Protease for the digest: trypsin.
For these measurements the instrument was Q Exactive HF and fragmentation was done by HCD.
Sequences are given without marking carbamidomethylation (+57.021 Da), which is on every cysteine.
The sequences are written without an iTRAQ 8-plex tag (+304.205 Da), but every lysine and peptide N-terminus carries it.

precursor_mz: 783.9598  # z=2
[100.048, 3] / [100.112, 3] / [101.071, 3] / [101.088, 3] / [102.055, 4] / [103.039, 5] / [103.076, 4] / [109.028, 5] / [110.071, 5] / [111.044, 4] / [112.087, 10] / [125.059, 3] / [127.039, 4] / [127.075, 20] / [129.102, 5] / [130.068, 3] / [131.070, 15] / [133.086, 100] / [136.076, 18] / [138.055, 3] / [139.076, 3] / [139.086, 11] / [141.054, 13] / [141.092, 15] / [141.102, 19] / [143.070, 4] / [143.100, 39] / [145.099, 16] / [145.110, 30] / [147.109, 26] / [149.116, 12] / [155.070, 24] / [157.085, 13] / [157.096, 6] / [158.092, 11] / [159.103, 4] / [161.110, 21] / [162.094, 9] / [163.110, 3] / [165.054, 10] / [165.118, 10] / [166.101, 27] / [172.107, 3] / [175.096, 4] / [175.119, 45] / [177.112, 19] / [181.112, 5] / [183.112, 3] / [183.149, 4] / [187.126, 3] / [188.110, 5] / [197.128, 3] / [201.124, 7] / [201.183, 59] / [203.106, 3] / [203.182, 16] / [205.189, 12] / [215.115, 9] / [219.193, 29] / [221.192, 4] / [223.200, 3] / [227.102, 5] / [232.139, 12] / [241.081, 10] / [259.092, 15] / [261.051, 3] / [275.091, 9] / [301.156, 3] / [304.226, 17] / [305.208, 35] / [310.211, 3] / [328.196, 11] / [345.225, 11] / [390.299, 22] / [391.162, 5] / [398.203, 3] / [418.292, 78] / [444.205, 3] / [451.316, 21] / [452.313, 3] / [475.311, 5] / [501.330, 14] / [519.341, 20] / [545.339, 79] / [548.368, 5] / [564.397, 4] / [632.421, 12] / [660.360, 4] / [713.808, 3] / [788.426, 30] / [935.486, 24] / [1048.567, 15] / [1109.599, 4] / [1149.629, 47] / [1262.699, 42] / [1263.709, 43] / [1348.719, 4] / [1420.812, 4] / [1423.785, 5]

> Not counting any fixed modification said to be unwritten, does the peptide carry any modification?
No, nothing to report.

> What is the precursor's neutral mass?
Taking the proton mass 1.00728 off the m/z and then multiplying by 2 gives 1565.905 Da.

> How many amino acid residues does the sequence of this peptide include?
The peptide is 12 residues long.

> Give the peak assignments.
175.119 → y1 +R
232.139 → y2 +G
345.225 → y3 +I
545.339 → y5 +SI
660.360 → y6 +D
788.426 → y8 +GA
935.486 → y9 +F
1048.567 → y10 +L
1149.629 → y11 +T
418.292 → b1 +I
519.341 → b2 +T
632.421 → b3 +L
1109.599 → b8
158.092 → y1-NH3
215.115 → y2-NH3
328.196 → y3-NH3
501.330 → b2-H2O
390.299 → a1
112.087 → immonium R-NH3
305.208 → cleaved tag

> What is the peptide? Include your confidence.
ITLFGADSIIGR (99%)

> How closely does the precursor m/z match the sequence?
A theoretical m/z of 783.9615 puts the error at -2.1 ppm.

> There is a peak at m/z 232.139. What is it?
The signal at m/z 232.139 is annotated y2: the last 2 residues (GR), charge 1+.

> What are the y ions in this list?
y1, y2, y3, y5, y6, y8, y9, y10 and y11.